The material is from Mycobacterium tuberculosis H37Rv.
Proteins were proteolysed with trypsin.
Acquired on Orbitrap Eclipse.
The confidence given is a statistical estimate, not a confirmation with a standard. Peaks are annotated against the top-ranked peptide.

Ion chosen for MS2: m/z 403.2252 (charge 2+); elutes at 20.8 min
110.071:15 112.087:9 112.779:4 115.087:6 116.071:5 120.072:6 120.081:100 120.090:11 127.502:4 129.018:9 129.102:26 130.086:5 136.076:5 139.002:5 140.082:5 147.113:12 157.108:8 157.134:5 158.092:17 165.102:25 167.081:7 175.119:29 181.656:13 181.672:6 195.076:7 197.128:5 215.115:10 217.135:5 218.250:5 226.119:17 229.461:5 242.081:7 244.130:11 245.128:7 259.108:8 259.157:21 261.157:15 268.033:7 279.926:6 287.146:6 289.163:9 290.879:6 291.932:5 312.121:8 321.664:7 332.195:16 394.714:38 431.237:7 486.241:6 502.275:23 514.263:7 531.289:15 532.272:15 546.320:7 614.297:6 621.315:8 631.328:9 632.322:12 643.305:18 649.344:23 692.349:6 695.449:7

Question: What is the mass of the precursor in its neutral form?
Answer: Result 804.436 Da; calc: (m/z − 1.00728) × 2.

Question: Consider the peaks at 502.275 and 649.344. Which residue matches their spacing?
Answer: The interval measures 147.069 and matches phenylalanine (F), residue mass 147.068.

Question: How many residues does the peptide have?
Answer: Its length is 8 residues.

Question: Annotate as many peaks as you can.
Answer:
- 175.119: y(1)
- 431.237: y(5)
- 502.275: y(6)
- 649.344: y(7)
- 631.328: b(7)
- 157.108: y(1)-H2O
- 158.092: y(1)-NH3
- 215.115: y(2)-NH3
- 632.322: y(7)-NH3
- 394.714: prec-NH3²⁺
- 112.087: R-NH3 immonium
- 120.081: F immonium

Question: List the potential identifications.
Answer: {"RFAAGAGR": "95%"}